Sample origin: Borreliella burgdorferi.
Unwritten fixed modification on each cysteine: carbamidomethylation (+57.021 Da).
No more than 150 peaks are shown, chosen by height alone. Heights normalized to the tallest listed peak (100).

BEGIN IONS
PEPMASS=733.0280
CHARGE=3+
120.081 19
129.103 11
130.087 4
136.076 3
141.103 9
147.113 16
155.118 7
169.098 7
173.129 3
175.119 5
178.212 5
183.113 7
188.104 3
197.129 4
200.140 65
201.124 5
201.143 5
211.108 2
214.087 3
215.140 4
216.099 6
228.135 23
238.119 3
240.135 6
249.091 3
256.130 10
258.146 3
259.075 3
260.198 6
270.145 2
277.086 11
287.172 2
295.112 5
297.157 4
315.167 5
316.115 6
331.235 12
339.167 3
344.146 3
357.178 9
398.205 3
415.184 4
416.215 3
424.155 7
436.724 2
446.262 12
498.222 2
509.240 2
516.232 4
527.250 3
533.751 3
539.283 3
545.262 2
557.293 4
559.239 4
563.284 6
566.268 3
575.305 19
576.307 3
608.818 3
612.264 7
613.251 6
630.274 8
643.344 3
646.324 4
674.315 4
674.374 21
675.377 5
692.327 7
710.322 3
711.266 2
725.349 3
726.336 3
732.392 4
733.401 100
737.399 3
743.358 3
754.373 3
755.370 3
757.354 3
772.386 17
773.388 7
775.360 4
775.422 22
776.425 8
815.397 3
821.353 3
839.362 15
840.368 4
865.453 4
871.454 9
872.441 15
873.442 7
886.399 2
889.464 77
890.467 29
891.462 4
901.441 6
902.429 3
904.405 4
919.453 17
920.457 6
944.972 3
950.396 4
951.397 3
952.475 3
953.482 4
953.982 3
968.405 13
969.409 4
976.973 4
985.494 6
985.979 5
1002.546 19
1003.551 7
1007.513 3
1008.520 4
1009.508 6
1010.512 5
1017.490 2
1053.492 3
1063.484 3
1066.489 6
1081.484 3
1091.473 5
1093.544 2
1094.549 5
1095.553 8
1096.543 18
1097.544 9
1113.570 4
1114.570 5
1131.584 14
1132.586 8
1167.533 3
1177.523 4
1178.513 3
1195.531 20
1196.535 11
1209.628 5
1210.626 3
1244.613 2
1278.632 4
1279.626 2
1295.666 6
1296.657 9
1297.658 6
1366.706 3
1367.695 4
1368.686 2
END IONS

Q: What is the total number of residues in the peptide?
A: 19 residues in total.

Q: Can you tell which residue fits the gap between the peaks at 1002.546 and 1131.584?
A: The interval measures 129.038 and matches glutamate (E), residue mass 129.043.

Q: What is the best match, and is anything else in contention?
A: NIEKGTEFM(+15.99)EINTVEDAIK
Assignment confidence: near certain, 99%

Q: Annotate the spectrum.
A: 120.081 = Imm-F | 129.103 = y1-H2O | 130.087 = y1-NH3 | 147.113 = y1 | 173.129 = TV-CO internal | 183.113 = TV-H2O internal | 188.104 = NT-CO internal | 200.140 = a2 | 201.124 = TV internal | 201.143 = a2 iso1 | 211.108 = b2-NH3 | 216.099 = NT internal | 228.135 = b2 | 240.135 = EK-H2O internal | 249.091 = M(+15.99)E-CO internal | 258.146 = EK internal | 259.075 = M(+15.99)E-H2O internal | 260.198 = y2 | 277.086 = M(+15.99)E internal | 287.172 = KGT internal | 295.112 = FM(+15.99) internal | 297.157 = EKG-H2O internal | 315.167 = EKG internal | 316.115 = EDA internal | 331.235 = y3 | 339.167 = b3-H2O | 344.146 = VED internal | 357.178 = b3 | 415.184 = VEDA internal | 416.215 = EKGT internal | 424.155 = EFM(+15.99) internal | 436.724 = y8-NH3 2+ | 446.262 = y4 | 533.751 = b9 2+ | 557.293 = y5-H2O | 575.305 = y5 | 576.307 = y5 iso1 | 643.344 = b6 | 674.374 = y6 | 675.377 = y6 iso1 | 754.373 = b7-H2O | 755.370 = b7-H2O iso1 | 772.386 = b7 | 773.388 = b7 iso1 | 775.422 = y7 | 776.425 = y7 iso1 | 871.454 = y8-H2O | 872.441 = y8-NH3 | 873.442 = y8-NH3 iso1 | 889.464 = y8 | 890.467 = y8 iso1 | 891.462 = a8 | 901.441 = b8-H2O | 902.429 = b8-NH3 | 919.453 = b8 | 920.457 = b8 iso1 | 976.973 = y17-NH3 2+ | 1002.546 = y9 | 1003.551 = y9 iso1 | 1066.489 = b9 | 1114.570 = y10-NH3 | 1131.584 = y10 | 1132.586 = y10 iso1 | 1167.533 = a10 | 1177.523 = b10-H2O | 1178.513 = b10-H2O iso1 | 1195.531 = b10 | 1196.535 = b10 iso1 | 1244.613 = b11-CH4SO | 1278.632 = y11 | 1279.626 = y11 iso1

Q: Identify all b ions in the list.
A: b2, b3, b6, b7, b8, b9 and b10.

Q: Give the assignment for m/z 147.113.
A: m/z 147.113 is due to y1, that is, the last residue (K), charge 1+.

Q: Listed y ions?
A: y1, y2, y3, y4, y5, y6, y7, y8, y9, y10 and y11.